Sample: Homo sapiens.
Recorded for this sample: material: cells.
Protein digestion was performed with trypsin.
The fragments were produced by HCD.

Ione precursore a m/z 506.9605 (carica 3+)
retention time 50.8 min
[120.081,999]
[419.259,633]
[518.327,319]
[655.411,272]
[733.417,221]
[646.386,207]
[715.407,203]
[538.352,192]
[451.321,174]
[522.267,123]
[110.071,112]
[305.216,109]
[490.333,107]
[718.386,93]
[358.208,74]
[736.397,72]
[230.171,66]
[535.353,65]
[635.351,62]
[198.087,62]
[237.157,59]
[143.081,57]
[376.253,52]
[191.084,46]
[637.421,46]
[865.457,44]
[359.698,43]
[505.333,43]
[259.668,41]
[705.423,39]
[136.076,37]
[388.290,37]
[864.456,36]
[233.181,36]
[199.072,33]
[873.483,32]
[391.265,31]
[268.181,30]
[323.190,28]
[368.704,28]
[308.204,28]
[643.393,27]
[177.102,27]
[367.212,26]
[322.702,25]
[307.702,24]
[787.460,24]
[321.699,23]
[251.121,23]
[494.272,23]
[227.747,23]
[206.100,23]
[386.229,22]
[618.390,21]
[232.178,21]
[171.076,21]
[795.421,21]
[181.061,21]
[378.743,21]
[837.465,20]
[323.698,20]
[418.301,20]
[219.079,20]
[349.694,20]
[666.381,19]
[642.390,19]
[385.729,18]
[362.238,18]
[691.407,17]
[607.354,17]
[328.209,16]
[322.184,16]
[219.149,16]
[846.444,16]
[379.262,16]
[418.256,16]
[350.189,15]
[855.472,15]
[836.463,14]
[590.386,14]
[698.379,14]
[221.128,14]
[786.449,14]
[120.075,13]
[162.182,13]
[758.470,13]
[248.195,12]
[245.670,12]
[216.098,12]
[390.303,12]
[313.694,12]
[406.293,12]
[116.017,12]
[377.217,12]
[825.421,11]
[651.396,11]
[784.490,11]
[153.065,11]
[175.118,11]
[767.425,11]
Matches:
1. (tmtpro)-NVQSMFGK(tmtpro)	firm, 99%
Mods: a TMTpro tag on the N-terminus and a TMTpro tag on K8; Chemical formula: C55[13C]14H113N13[15N]4O18S; Calculated monoisotopic mass: 1517.8521 Da; Explained intensity: 60%; Bonds covered: 6 of 7; Source protein: Integrator complex subunit 14 (INTS14, Q96SY0); Location: 196-203; Neutral mass: 1517.860 Da
Labelled peaks: {"y1 +K(tmtpro)": 451.321, "y3 +FG": 655.411, "y3++": 328.209, "y4 +M": 786.449, "y5 +S": 873.483, "b1 +(tmtpro)-N": 419.259, "b2 +V": 518.327, "b3 +Q": 646.386, "b4 +S": 733.417, "b5 +M": 864.456, "y5-H2O": 855.472, "b4-H2O": 715.407, "b5-H2O": 846.444, "a1": 391.265, "a2": 490.333, "a3": 618.390, "a4": 705.423, "a5": 836.463, "internal SM-CO": 191.084, "internal QS-H2O": 198.087, "internal QS": 216.098, "internal SM": 219.079, "imm. F": 120.081, "whole tag": 305.216}